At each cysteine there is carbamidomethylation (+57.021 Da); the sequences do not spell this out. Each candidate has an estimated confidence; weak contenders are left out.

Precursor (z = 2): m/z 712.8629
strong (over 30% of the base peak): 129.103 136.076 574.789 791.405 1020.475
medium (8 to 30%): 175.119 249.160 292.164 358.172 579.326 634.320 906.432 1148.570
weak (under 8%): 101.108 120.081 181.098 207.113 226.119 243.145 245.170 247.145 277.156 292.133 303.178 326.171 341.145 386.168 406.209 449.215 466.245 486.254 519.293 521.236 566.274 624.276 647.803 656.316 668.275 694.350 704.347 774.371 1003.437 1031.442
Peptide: LYKNDPDIYQR
Probability: 99%
Elemental formula: C64H97N17O20
Monoisotopic mass: 1423.7096 Da
Precursor error: +1.2 ppm
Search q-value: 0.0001
Protein: DUF1302 domain-containing protein (MXAN_2659, Q1D8Z5)
Position in protein: 272-282
Neutral mass: 1423.711 Da
Order taken from the database: none
Peak labels:
  175.119 y1
  303.178 y2
  466.245 y3
  579.326 y4
  694.350 y5
  791.405 y6
  906.432 y7
  1020.475 y8
  1148.570 y9
  574.789 y9++
  656.316 y10++
  277.156 b2
  519.293 b4
  634.320 b5
  449.215 y3-NH3
  774.371 y6-NH3
  566.274 y9-NH3++
  647.803 y10-NH3++
  249.160 a2
  704.347 precursor-NH3++
  243.145 KN internal
  292.164 YK internal
  326.171 PDI internal
  358.172 KND internal
  406.209 YKN internal
  521.236 YKND internal
  101.108 imm K
  136.076 imm Y

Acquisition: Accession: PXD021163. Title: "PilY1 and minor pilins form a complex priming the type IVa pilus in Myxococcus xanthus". This one is from Myxococcus xanthus DK 1622. Sample details: strain: DK1622 derivative. Digestion of the proteins employed trypsin. Mass spectrometer used: Q Exactive.